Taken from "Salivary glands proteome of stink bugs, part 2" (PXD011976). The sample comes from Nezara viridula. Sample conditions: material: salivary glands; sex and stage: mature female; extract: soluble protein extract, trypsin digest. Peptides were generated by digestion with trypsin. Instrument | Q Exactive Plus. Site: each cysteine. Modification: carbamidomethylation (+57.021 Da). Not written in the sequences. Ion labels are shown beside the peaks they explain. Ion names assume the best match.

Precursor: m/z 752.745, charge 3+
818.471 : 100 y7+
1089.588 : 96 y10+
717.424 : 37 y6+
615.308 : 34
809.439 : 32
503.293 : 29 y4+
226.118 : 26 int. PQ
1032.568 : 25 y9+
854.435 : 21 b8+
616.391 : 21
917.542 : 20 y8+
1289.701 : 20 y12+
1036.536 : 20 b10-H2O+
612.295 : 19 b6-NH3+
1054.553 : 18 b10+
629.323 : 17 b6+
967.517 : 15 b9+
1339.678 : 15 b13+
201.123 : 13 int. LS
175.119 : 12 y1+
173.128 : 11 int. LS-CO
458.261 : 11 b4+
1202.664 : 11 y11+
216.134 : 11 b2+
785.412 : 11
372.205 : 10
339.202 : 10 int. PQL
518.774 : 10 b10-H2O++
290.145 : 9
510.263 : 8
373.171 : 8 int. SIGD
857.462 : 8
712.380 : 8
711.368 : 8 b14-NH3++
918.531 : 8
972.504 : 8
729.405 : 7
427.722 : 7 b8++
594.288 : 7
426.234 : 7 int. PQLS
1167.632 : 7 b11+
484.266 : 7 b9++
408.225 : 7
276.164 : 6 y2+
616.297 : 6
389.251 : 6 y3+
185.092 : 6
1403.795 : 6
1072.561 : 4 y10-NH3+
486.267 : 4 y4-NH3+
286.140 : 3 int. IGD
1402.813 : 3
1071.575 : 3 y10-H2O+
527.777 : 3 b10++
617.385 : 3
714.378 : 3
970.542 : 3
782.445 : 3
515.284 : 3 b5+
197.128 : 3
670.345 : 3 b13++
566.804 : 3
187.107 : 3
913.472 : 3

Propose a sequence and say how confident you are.
SKLEGNPQLSIGDVTTINLTR
Confidence in the match: 99%

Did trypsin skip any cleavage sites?
The missed-cleavage count is 1, with no cut after K2.

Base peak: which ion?
The peak at m/z 818.471 is assigned to y7+, which represents the last 7 residues (TTINLTR), charge 1+.

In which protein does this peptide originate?
N-acyl-aliphatic-L-amino acid amidohydrolase (NEZAVI_LOCUS5931, A0A9P0H5B7), residues 229 to 249.

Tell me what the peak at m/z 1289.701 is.
m/z 1289.701 is assigned as y12+, that is, the last 12 residues (SIGDVTTINLTR), charge 1+.